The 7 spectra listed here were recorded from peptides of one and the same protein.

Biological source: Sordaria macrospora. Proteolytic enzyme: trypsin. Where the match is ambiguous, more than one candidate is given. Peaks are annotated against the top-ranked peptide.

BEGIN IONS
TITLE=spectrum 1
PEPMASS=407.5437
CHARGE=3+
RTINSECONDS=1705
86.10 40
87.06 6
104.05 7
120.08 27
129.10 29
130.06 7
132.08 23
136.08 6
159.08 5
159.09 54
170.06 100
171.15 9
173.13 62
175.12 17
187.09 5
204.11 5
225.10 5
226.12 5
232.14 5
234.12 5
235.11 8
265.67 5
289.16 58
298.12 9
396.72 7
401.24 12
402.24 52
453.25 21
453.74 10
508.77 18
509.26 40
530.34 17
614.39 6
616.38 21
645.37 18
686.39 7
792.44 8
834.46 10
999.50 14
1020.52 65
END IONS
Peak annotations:
175.12,y1 +R
232.14,y2 +G
289.16,y3 +G
402.24,y4 +L
530.34,y5 +K
265.67,y5 2+
645.37,y6 +D
792.44,y7 +F
396.72,y7 2+
453.74,y8 2+ +N
508.77,y9-H2O 2+
509.26,y9-NH3 2+
298.12,b2-NH3
86.10,imm(L/I)
87.06,imm(N)
120.08,imm(F)
159.09,imm(W)
Peptide candidates:
1) WQNFDKLGGR, probability 99%

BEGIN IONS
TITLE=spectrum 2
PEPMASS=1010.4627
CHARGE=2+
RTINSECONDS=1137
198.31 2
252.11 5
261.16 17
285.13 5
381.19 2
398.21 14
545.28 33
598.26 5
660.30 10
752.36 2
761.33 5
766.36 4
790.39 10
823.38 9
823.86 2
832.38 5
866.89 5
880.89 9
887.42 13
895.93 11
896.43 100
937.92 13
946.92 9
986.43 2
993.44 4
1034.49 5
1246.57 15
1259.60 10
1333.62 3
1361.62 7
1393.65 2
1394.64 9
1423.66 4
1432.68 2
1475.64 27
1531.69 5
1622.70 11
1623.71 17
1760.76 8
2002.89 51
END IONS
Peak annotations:
261.16,y2 +NK
398.21,y3 +H
545.28,y4 +F
660.30,y5 +D
1034.49,y9
1259.60,y11 +PQ
895.93,y15 2+
598.26,b5
761.33,b6 +Y
986.43,b8 +PQ
1475.64,b13
1622.70,b14 +F
381.19,y3-NH3
887.42,y15-NH3 2+
1623.71,b14 M+1
Peptide candidates:
1) NDPDRYPQSSTVDFHNK, probability 99%

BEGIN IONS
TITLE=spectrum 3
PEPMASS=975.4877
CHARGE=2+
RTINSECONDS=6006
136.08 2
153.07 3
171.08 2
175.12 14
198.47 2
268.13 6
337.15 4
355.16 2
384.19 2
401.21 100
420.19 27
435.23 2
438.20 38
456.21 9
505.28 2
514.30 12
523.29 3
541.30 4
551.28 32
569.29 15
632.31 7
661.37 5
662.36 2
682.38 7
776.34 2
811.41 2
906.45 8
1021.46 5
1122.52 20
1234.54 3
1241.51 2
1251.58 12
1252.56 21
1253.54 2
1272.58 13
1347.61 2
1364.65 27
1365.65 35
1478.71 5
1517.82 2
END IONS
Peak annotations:
175.12,y1 +R
401.21,y3 +PE
514.30,y4 +I
661.37,y5 +F
906.45,y7 +NM
1021.46,y8 +D
1122.52,y9 +T
1364.65,y11 +LE
384.19,y3-NH3
1234.54,y10-NH3
1347.61,y11-NH3
268.13,b3-NH3
355.16,b4-NH3
456.21,b5-NH3
569.29,b6-NH3
682.38,b7-NH3
1272.58,b12-NH3
1365.65,y11 M+1
Peptide candidates:
1) LNGSTILETDNMFIPER, probability 98%

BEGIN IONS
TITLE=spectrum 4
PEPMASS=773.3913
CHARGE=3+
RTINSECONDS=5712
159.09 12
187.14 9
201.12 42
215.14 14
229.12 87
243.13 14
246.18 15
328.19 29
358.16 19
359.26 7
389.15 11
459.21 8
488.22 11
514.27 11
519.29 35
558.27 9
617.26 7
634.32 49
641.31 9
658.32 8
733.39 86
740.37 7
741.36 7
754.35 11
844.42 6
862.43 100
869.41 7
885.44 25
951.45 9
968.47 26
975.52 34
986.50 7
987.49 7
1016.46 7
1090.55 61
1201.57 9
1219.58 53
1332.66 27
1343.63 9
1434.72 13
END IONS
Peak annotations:
246.18,y2 +VK
359.26,y3 +L
519.29,y4 +C[Carbamidomethyl]
634.32,y5 +D
733.39,y6 +V
862.43,y7 +E
975.52,y8 +L
1090.55,y9 +D
1219.58,y10 +E
1332.66,y11 +L
229.12,b2 +VE
328.19,b3 +V
514.27,b4 +W
658.32,b6 +GS
885.44,b8 +NL
986.50,b9 +T
1343.63,b12 +LED
844.42,y7-H2O
1201.57,y10-H2O
754.35,b7-H2O
968.47,b9-H2O
201.12,a2
187.14,internal LT-CO
215.14,internal LT
243.13,internal LE
358.16,internal LED
389.15,internal DC[Carbamidomethyl]L
459.21,internal TLED
488.22,internal VDC[Carbamidomethyl]L
159.09,imm(W)
Peptide candidates:
1) VEVWGSNLTLEDLEVDC[Carbamidomethyl]LVK, probability 99%

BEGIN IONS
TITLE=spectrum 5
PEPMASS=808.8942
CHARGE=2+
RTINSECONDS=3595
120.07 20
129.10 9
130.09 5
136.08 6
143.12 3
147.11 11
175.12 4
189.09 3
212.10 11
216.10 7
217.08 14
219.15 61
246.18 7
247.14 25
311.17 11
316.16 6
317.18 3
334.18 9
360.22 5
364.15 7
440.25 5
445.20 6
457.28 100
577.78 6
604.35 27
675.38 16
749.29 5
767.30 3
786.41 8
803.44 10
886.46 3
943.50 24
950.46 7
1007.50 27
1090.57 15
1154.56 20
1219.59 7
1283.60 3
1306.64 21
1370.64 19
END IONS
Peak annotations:
147.11,y1 +K
246.18,y2 +V
360.22,y3 +N
457.28,y4 +P
604.35,y5 +F
675.38,y6 +A
803.44,y7 +Q
1007.50,y9 +GM[Oxidation]
1154.56,y10 +F
577.78,y10 2+
1283.60,y11 +E
1370.64,y12 +S
247.14,b2 +FV
334.18,b3 +S
129.10,y1-H2O
130.09,y1-NH3
440.25,y4-NH3
786.41,y7-NH3
943.50,y9-CH4SO
1090.57,y10-CH4SO
1306.64,y12-CH4SO
316.16,b3-H2O
445.20,b4-H2O
219.15,a2
189.09,internal SE-CO
212.10,internal PN
217.08,internal SE
311.17,internal PNV
364.15,internal SEF
Peptide candidates:
1) FVSEFGM[Oxidation]QAFPNVK, probability 99%

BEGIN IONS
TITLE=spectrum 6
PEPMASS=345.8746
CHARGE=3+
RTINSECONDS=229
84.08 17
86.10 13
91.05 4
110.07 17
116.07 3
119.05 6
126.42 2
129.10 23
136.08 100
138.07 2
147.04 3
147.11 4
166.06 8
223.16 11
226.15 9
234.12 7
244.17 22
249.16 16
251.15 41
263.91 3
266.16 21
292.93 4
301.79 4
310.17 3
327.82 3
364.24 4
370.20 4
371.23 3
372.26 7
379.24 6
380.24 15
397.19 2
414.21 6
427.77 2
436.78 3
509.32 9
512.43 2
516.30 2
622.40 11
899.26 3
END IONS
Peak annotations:
147.11,y1 +K
244.17,y2 +P
372.26,y3 +K
509.32,y4 +H
622.40,y5 +L
380.24,y6 2+ +H
436.78,y7 2+ +L
414.21,b3 +YLH
129.10,y1-H2O
226.15,y2-H2O
249.16,a2
223.16,internal LH-CO
251.15,internal LH
266.16,internal HK
364.24,internal LHL
379.24,internal LHK
84.08,imm(K-NH3)
86.10,imm(L/I)
110.07,imm(H)
136.08,imm(Y)
Peptide candidates:
1) YLHLHKPK, probability 99%

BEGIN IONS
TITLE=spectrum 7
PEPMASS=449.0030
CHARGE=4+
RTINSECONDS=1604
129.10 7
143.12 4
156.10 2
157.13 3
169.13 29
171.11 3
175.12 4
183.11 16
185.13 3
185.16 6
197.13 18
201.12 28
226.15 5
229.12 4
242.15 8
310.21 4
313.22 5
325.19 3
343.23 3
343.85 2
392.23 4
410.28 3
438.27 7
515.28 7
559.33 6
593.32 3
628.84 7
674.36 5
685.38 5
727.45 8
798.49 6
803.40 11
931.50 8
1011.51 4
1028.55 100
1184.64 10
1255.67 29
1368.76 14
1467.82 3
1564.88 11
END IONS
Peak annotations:
175.12,y1 +R
559.33,y4 +QQK
674.36,y5 +D
803.40,y6 +E
931.50,y7 +K
1028.55,y8 +P
1184.64,y10 +GV
1255.67,y11 +A
1368.76,y12 +I
1467.82,y13 +V
1564.88,y14 +P
229.12,b2 +EV
201.12,a2
157.13,internal IA-CO
169.13,internal VP-CO
185.13,internal IA
197.13,internal VP
226.15,internal PK
242.15,internal IAG
310.21,internal PVI
325.19,internal AGVP
438.27,internal PVIAG
Peptide candidates:
1) EVPVIAGVPKEDQQKR, probability 99%

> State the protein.
Beta-mannosidase B (SMACR_01576, A0A8S8ZWR7).

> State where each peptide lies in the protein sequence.
LNGSTILETDNMFIPER (97-113), WQNFDKLGGR (511-520), FVSEFGMQAFPNVK (521-534), NDPDRYPQSSTVDFHNK (545-561), VEVWGSNLTLEDLEVDCLVK (685-704), EVPVIAGVPKEDQQKR (737-752), YLHLHKPK (780-787).

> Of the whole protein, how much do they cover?
Coverage by residue: 102 of 857 (12%).